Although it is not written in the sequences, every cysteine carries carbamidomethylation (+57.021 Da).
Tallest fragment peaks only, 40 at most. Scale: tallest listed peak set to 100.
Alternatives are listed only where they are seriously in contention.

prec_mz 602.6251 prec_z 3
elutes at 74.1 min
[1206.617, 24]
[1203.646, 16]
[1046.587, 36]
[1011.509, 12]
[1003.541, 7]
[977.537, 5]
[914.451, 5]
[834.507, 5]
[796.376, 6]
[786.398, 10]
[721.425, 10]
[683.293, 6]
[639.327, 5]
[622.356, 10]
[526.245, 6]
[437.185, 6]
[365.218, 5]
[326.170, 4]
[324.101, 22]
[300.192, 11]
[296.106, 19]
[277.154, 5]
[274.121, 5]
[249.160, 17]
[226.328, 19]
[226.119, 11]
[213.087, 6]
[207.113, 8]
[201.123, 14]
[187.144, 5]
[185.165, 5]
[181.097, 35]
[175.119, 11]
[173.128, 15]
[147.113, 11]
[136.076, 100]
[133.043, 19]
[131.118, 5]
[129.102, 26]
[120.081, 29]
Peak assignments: y1 (147.113), y3 (365.218), y5 (622.356), y6 (721.425), y7 (834.507), y9 (1046.587), y10 (1206.617), b2 (324.101), y1-H2O (129.102), y2-NH3 (201.123), a2 (296.106), internal PD (213.087), internal YI-CO (249.160), internal IC (274.121), internal YI (277.154), internal PDI (326.170), internal CYI (437.185), immonium F (120.081), immonium C(cam) (133.043), immonium Y (136.076)
Peptide call: YCYICPDIVKEFAK, probability 0.99
Mods: only the fixed ones; Calculated monoisotopic mass: 1804.8528 Da; Mass error: +0.4 ppm; Order not fixed by the main ion series: Y1-C2, Y3-I4, P6-D7, K10-E11, F12-A13

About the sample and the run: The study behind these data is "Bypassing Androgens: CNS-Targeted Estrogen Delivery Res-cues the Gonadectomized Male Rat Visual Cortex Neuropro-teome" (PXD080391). The sample comes from Rattus norvegicus. Experimental condition: strain: Brown Norway; material: visual cortex; treatment: orchiectomy. The peptides result from digestion with trypsin. The mass spectrometer used for acquisition was Orbitrap Exploris 480.